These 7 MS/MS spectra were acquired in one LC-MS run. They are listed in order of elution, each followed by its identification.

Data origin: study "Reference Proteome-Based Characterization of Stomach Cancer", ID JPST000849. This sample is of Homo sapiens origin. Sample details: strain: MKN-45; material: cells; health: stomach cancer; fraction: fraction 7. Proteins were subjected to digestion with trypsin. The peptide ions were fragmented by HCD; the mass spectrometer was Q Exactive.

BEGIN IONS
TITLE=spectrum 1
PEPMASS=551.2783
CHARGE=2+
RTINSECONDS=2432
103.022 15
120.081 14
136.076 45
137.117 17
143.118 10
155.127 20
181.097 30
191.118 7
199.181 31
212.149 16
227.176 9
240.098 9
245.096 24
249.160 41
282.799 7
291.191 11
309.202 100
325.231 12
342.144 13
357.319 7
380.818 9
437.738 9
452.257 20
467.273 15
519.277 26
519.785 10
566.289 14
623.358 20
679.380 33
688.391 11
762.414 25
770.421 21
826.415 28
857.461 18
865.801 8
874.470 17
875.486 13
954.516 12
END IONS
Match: M[Oxidation]PSFGVSAPGK[Label:13C(6)15N(2)]
Certainty: 99%
Modifications: oxidation on M1 and a heavy SILAC label on K11
Monoisotopic mass: 1100.5416 Da
Explained intensity: 47%
Bond coverage: 7 of 10
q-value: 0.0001
Stretches of unproven order: S3-F4, G5-V6, S7-A8
Annotated peaks: 120.081 = imm. F | 137.117 = y(1)-H2O | 155.127 = y(1) | 181.097 = b(2)-CH4SO | 212.149 = y(2) | 245.096 = b(2) | 291.191 = y(3)-H2O | 309.202 = y(3) | 467.273 = y(5) | 519.277 = p-CH4SO(2+) | 623.358 = y(7) | 826.415 = b(9)-CH4SO | 857.461 = y(9) | 954.516 = y(10)

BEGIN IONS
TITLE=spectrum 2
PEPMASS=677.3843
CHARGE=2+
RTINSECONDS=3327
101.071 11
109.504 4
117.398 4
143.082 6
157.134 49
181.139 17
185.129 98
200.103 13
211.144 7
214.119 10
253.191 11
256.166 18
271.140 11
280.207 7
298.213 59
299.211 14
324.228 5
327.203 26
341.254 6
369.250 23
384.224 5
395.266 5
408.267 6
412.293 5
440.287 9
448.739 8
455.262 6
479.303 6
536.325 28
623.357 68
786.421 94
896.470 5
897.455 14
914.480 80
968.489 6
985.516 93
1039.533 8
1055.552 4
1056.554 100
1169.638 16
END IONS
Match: ALIAAQYSGAQVR[Label:13C(6)]
Certainty: 99%
Modifications: a heavy SILAC label on R13
Monoisotopic mass: 1352.7508 Da
Explained intensity: 90%
Bond coverage: 11 of 12
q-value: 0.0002
Stretches of unproven order: A1-L2
Annotated peaks: 101.071 = imm. Q | 143.082 = AA internal | 157.134 = a(2) | 181.139 = y(1) | 185.129 = b(2) | 200.103 = AQ internal | 256.166 = IAA internal | 271.140 = AAQ internal | 280.207 = y(2) | 298.213 = b(3) | 341.254 = a(4) | 369.250 = b(4) | 384.224 = IAAQ internal | 408.267 = y(3) | 412.293 = a(5) | 440.287 = b(5) | 448.739 = y(8)-H2O(2+) | 479.303 = y(4) | 536.325 = y(5) | 623.357 = y(6) | 786.421 = y(7) | 896.470 = y(8)-H2O | 897.455 = y(8)-NH3 | 914.480 = y(8) | 968.489 = y(9)-NH3 | 985.516 = y(9) | 1039.533 = y(10)-NH3 | 1056.554 = y(10) | 1169.638 = y(11)

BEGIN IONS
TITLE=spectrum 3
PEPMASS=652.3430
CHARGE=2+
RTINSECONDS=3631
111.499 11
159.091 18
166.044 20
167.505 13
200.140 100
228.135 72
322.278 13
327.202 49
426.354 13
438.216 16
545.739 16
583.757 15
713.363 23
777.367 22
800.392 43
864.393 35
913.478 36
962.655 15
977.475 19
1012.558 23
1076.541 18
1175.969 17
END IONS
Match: NIVLSGGSTM[Oxidation]FR[Label:13C(6)]
Certainty: 85%
Alternative assignments: none of these (prob. 15%)
Modifications: oxidation on M10 and a heavy SILAC label on R12
Monoisotopic mass: 1302.6698 Da
Explained intensity: 69%
Bond coverage: 4 of 11
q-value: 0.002
Stretches of unproven order: N1-I2, G6-R12
Annotated peaks: 200.140 = a(2) | 228.135 = b(2) | 327.202 = b(3) | 713.363 = y(7)-CH4SO | 777.367 = y(7) | 800.392 = y(8)-CH4SO | 864.393 = y(8) | 913.478 = y(9)-CH4SO | 977.475 = y(9) | 1076.541 = y(10)

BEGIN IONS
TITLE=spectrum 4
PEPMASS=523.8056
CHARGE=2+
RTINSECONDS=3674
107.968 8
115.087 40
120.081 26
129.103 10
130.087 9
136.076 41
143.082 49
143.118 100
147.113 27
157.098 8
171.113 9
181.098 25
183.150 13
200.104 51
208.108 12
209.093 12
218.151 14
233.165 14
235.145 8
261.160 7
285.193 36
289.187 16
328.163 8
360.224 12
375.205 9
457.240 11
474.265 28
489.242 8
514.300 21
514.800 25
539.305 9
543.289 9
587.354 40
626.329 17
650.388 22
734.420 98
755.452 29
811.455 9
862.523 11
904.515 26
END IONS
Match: AAGIFLNNVK
Certainty: 99%
Modifications: none
Monoisotopic mass: 1045.5920 Da
Explained intensity: 63%
Bond coverage: 7 of 9
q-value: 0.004
Stretches of unproven order: N8-V9
Annotated peaks: 115.087 = a(2) | 120.081 = imm. F | 129.103 = y(1)-H2O | 130.087 = y(1)-NH3 | 143.082 = b(2) | 143.118 = GI-CO internal | 147.113 = y(1) | 171.113 = GI internal | 200.104 = b(3) | 233.165 = IF-CO internal | 261.160 = IF internal | 328.163 = NNV internal | 360.224 = y(3) | 375.205 = FLN internal | 457.240 = y(4)-NH3 | 474.265 = y(4) | 489.242 = FLNN internal | 514.800 = p-H2O(2+) | 587.354 = y(5) | 734.420 = y(6)

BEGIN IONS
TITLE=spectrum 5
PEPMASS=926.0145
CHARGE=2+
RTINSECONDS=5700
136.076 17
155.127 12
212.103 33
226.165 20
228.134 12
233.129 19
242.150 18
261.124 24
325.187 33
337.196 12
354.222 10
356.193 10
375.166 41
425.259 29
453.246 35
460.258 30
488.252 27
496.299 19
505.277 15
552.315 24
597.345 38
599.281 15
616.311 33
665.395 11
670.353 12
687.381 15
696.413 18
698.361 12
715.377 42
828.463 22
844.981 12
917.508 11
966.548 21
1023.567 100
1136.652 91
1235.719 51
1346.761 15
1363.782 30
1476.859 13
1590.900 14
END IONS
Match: YPNLQVIGGNVVTAAQAK[Label:13C(6)15N(2)]
Certainty: 99%
Modifications: a heavy SILAC label on K18
Monoisotopic mass: 1850.0141 Da
Explained intensity: 95%
Bond coverage: 14 of 17
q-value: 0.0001
Stretches of unproven order: Y1-P2, G9-V11
Annotated peaks: 136.076 = imm. Y | 155.127 = y(1) | 212.103 = PN internal | 226.165 = y(2) | 228.134 = NL internal | 233.129 = a(2) | 242.150 = LQ internal | 261.124 = b(2) | 325.187 = PNL internal | 337.196 = y(3)-NH3 | 354.222 = y(3) | 356.193 = NLQ internal | 375.166 = b(3) | 425.259 = y(4) | 453.246 = PNLQ internal | 460.258 = a(4) | 488.252 = b(4) | 496.299 = y(5) | 552.315 = PNLQV internal | 597.345 = y(6) | 599.281 = b(5)-NH3 | 616.311 = b(5) | 665.395 = PNLQVI internal | 687.381 = a(6) | 696.413 = y(7) | 715.377 = b(6) | 828.463 = b(7) | 917.508 = p-NH3(2+) | 966.548 = y(10) | 1023.567 = y(11) | 1136.652 = y(12) | 1235.719 = y(13) | 1346.761 = y(14)-NH3 | 1363.782 = y(14) | 1476.859 = y(15) | 1590.900 = y(16)

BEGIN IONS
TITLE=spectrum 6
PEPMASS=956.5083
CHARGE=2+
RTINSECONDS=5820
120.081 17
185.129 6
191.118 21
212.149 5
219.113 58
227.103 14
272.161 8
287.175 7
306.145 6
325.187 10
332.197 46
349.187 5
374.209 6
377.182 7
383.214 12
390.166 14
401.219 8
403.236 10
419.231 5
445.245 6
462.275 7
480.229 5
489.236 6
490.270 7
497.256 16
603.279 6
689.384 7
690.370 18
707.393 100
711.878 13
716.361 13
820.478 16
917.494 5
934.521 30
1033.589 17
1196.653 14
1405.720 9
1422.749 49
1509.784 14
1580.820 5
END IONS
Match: AFLASPEYVNLPINGNGK[Label:13C(6)15N(2)]
Certainty: 99%
Modifications: a heavy SILAC label on K18
Monoisotopic mass: 1910.9982 Da
Explained intensity: 93%
Bond coverage: 12 of 17
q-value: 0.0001
Stretches of unproven order: A1-F2, P6-E7, P12-I13, G15-N16, G17-K18
Annotated peaks: 120.081 = imm. F | 185.129 = LA internal | 191.118 = a(2) | 212.149 = y(2) | 219.113 = b(2) | 227.103 = PE internal | 272.161 = LAS internal | 325.187 = NLP internal | 332.197 = b(3) | 377.182 = YVN internal | 383.214 = y(4) | 390.166 = PEY internal | 403.236 = b(4) | 419.231 = FLAS internal | 462.275 = a(5) | 480.229 = y(5)-NH3 | 489.236 = PEYV internal | 490.270 = b(5) | 497.256 = y(5) | 603.279 = PEYVN internal | 690.370 = y(7)-NH3 | 707.393 = y(7) | 711.878 = y(13)(2+) | 716.361 = b(7) | 820.478 = y(8) | 917.494 = y(9)-NH3 | 934.521 = y(9) | 1033.589 = y(10) | 1196.653 = y(11) | 1405.720 = y(13)-NH3 | 1422.749 = y(13) | 1509.784 = y(14) | 1580.820 = y(15)

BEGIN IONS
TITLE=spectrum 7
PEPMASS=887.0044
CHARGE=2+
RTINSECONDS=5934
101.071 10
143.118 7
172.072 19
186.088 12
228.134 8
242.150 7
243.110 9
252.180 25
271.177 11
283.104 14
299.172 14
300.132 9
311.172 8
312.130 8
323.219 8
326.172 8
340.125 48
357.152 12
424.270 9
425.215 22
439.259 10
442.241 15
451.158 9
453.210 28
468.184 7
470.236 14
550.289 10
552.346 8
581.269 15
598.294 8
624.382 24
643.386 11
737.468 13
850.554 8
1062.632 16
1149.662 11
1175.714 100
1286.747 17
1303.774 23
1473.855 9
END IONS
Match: GNAGGIQPDLLISLTAPK[Label:13C(6)15N(2)]
Certainty: 98%
Modifications: a heavy SILAC label on K18
Monoisotopic mass: 1771.9923 Da
Explained intensity: 80%
Bond coverage: 12 of 17
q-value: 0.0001
Stretches of unproven order: G1-N2, P8-L10, S13-L14, P17-K18
Annotated peaks: 101.071 = imm. Q | 172.072 = b(2) | 186.088 = NA internal | 228.134 = GGI internal | 242.150 = IQ internal | 243.110 = b(3) | 252.180 = y(2) | 283.104 = b(4)-NH3 | 299.172 = GIQ internal | 300.132 = b(4) | 323.219 = y(3) | 326.172 = PDL internal | 340.125 = b(5)-NH3 | 357.152 = b(5) | 424.270 = y(4) | 439.259 = PDLL internal | 442.241 = a(6) | 453.210 = b(6)-NH3 | 470.236 = b(6) | 581.269 = b(7)-NH3 | 598.294 = b(7) | 624.382 = y(6) | 643.386 = y(12)-H2O(2+) | 737.468 = y(7) | 850.554 = y(8) | 1175.714 = y(11) | 1286.747 = y(12)-NH3 | 1303.774 = y(12)